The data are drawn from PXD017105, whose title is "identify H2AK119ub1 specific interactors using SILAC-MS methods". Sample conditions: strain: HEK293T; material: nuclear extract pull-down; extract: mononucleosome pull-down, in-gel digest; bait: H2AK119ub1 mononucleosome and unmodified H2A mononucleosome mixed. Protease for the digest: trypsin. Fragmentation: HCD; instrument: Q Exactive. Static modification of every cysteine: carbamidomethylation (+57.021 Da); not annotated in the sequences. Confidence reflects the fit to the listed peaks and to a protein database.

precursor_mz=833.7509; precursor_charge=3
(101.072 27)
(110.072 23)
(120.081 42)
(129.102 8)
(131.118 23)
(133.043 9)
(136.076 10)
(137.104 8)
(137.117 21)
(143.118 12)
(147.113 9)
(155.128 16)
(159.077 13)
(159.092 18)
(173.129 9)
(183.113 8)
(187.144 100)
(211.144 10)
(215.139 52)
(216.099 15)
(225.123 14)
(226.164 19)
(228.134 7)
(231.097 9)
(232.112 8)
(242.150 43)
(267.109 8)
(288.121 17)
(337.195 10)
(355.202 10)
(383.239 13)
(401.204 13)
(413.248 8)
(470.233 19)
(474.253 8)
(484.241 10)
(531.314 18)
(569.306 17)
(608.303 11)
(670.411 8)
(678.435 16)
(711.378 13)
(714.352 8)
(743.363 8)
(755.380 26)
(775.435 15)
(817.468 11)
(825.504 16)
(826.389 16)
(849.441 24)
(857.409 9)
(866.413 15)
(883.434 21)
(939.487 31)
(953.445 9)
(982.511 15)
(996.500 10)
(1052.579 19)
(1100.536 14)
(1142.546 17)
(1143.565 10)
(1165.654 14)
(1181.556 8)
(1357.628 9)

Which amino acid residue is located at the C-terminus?
K (lysine).

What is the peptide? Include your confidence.
LQLDLHEPPVSQCVQWVDEAK[Label:13C(6)15N(2)], probability 0.99

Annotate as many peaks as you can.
[(155.128, "y1"), (226.164, "y2"), (355.202, "y3"), (470.233, "y4"), (569.306, "y5"), (755.380, "y6"), (883.434, "y7"), (982.511, "y8"), (1142.546, "y9"), (1357.628, "y11"), (242.150, "b2"), (849.441, "b7"), (137.117, "y1-H2O"), (337.195, "y3-H2O"), (866.413, "y7-NH3"), (225.123, "b2-NH3"), (101.072, "imm Q"), (110.072, "imm H"), (133.043, "imm C(cam)"), (159.092, "imm W")]

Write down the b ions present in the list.
b2 and b7.

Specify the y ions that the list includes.
y1, y2, y3, y4, y5, y6, y7, y8, y9 and y11.

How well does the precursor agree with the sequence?
The computed m/z is 833.7524; the error is therefore -1.9 ppm.

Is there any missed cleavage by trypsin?
Missed cleavages: none.